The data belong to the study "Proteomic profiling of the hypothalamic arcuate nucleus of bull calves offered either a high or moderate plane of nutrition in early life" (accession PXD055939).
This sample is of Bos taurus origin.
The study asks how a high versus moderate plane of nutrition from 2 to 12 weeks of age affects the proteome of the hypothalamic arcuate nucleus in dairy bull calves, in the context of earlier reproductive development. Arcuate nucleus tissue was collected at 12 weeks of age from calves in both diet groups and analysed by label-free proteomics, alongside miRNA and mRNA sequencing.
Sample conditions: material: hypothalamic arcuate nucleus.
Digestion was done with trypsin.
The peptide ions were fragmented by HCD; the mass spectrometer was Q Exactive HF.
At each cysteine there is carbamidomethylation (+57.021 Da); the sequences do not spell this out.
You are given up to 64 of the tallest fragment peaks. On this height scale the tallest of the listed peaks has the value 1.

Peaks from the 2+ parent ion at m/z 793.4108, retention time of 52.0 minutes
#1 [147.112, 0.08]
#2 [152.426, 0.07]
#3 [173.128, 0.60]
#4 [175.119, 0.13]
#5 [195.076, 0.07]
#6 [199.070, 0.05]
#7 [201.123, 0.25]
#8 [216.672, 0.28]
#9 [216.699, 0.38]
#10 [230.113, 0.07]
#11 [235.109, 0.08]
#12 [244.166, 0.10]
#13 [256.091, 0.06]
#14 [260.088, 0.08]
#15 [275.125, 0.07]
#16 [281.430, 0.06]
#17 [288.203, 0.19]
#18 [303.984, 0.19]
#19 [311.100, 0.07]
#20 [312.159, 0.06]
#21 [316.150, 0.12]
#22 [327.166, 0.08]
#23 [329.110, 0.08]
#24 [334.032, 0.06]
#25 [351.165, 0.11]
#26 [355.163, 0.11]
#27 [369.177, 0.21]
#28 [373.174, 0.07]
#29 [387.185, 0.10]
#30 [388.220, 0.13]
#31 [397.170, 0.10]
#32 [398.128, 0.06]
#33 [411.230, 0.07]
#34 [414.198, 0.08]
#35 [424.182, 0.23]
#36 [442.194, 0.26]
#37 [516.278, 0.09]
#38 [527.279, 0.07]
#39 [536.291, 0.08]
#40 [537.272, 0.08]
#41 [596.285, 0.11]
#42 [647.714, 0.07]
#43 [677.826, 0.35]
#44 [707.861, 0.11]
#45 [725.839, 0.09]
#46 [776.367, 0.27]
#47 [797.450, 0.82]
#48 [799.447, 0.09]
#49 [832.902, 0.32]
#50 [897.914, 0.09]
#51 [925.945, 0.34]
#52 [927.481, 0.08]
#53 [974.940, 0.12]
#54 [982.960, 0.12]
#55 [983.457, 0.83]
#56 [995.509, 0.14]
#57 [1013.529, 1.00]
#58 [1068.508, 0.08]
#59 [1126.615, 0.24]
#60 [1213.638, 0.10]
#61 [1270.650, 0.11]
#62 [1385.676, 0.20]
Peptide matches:
1. SIDGSISEPLAQGSPK 99%
Calculated monoisotopic mass: 1584.7995 Da
Precursor error: +4.7 ppm
Source protein: Endoplasmic reticulum transmembrane helix translocase (ATP13A1, F1MYA8)
Protein's organism: Bos taurus
Order not fixed by the main ion series: S1-I2, S7-E8, P9-A11, G13-S14
Explained peaks:
#1 [147.112, 0.08] = y1
#2 [152.426, 0.07] = ?
#3 [173.128, 0.60] = a2
#4 [175.119, 0.13] = ?
#5 [195.076, 0.07] = ?
#6 [199.070, 0.05] = ?
#7 [201.123, 0.25] = b2
#8 [216.672, 0.28] = ?
#9 [216.699, 0.38] = ?
#10 [230.113, 0.07] = ?
#11 [235.109, 0.08] = ?
#12 [244.166, 0.10] = y2
#13 [256.091, 0.06] = ?
#14 [260.088, 0.08] = internal DGS
#15 [275.125, 0.07] = ?
#16 [281.430, 0.06] = ?
#17 [288.203, 0.19] = ?
#18 [303.984, 0.19] = ?
#19 [311.100, 0.07] = ?
#20 [312.159, 0.06] = ?
#21 [316.150, 0.12] = b3
#22 [327.166, 0.08] = ?
#23 [329.110, 0.08] = ?
#24 [334.032, 0.06] = ?
#25 [351.165, 0.11] = ?
#26 [355.163, 0.11] = b4-H2O
#27 [369.177, 0.21] = ?
#28 [373.174, 0.07] = b4
#29 [387.185, 0.10] = ?
#30 [388.220, 0.13] = y4
#31 [397.170, 0.10] = ?
#32 [398.128, 0.06] = ?
#33 [411.230, 0.07] = ?
#34 [414.198, 0.08] = ?
#35 [424.182, 0.23] = ?
#36 [442.194, 0.26] = b5-H2O
#37 [516.278, 0.09] = y5
#38 [527.279, 0.07] = ?
#39 [536.291, 0.08] = ?
#40 [537.272, 0.08] = ?
#41 [596.285, 0.11] = ?
#42 [647.714, 0.07] = ?
#43 [677.826, 0.35] = ?
#44 [707.861, 0.11] = ?
#45 [725.839, 0.09] = ?
#46 [776.367, 0.27] = ?
#47 [797.450, 0.82] = y8
#48 [799.447, 0.09] = ?
#49 [832.902, 0.32] = ?
#50 [897.914, 0.09] = ?
#51 [925.945, 0.34] = ?
#52 [927.481, 0.08] = ?
#53 [974.940, 0.12] = ?
#54 [982.960, 0.12] = ?
#55 [983.457, 0.83] = ?
#56 [995.509, 0.14] = y10-H2O
#57 [1013.529, 1.00] = y10
#58 [1068.508, 0.08] = ?
#59 [1126.615, 0.24] = y11
#60 [1213.638, 0.10] = y12
#61 [1270.650, 0.11] = y13
#62 [1385.676, 0.20] = y14